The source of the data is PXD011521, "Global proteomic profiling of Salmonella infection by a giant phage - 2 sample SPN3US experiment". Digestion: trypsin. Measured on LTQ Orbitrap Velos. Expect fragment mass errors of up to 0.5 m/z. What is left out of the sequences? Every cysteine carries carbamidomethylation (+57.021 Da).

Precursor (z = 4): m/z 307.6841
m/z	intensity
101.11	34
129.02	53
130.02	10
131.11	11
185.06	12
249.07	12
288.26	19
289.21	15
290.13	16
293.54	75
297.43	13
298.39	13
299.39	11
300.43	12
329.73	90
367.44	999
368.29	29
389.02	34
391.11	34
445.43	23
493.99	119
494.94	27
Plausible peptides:
1. GALPLHHLIEK, uncertain
2. GALPLHHLLEK, uncertain
Measured neutral mass: 1226.707 Da
Peak annotations (first sequence):
  367.44 y9^3
  493.99 y8^2
  329.73 y8^3
  129.02 b2
  101.11 a2
  391.11 y10^3
  445.43 y7^2